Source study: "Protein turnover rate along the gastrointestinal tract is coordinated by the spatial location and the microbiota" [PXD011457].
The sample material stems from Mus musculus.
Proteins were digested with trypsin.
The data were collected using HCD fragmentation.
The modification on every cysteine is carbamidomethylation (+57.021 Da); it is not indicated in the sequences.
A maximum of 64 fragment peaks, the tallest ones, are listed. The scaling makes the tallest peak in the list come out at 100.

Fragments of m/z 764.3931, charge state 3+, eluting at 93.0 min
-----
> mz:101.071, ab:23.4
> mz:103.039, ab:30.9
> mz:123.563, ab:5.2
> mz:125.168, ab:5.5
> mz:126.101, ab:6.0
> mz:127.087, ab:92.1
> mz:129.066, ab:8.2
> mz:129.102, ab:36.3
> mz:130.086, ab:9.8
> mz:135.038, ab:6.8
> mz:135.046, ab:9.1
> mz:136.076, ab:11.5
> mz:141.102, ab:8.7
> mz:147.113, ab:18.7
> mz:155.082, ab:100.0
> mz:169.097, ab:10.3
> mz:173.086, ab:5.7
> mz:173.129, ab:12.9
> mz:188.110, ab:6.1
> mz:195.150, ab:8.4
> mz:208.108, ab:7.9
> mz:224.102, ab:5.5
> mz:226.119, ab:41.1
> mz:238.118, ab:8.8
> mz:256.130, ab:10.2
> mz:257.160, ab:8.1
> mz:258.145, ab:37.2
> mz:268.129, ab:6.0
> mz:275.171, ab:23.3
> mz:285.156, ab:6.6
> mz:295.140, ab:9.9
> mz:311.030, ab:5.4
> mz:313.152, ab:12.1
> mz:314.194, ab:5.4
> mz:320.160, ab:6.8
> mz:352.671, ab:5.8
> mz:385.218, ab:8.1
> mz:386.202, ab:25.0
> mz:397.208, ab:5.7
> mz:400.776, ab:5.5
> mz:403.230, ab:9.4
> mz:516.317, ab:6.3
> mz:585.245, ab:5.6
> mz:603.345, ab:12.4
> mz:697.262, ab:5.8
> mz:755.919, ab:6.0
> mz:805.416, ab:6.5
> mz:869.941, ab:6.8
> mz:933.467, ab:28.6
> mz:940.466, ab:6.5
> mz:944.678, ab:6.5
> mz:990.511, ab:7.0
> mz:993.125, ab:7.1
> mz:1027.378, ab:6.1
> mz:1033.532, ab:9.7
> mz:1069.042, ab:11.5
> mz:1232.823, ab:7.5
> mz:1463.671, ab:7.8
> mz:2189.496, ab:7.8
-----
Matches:
#1 GPASLQEAIREQASSYSLQQK (prob. 0.99)
Modifications: none; Elemental formula: C97H159N29O35; Theoretical neutral mass: 2290.1553 Da; Mass error: +0.9 ppm; Intensity explained: 72%; Organism: Mus musculus; Observed mass: 2290.157 Da
Explained peaks: Q immonium at 101.071, a2 at 127.087, y1-H2O at 129.102, y1-NH3 at 130.086, Y immonium at 136.076, internal PA-CO at 141.102, y1 at 147.113, b2 at 155.082, internal PA at 169.097, b3-H2O at 208.108, b3 at 226.119, internal PAS-H2O at 238.118, internal PAS at 256.130, y2-H2O at 257.160, y2-NH3 at 258.145, y2 at 275.171, a4 at 285.156, b4-H2O at 295.140, b4 at 313.152, y3-H2O at 385.218, y3-NH3 at 386.202, y3 at 403.230, y4 at 516.317, y5 at 603.345, y16²⁺ at 933.467, y8 at 940.466, y18²⁺ at 1033.532, y19²⁺ at 1069.042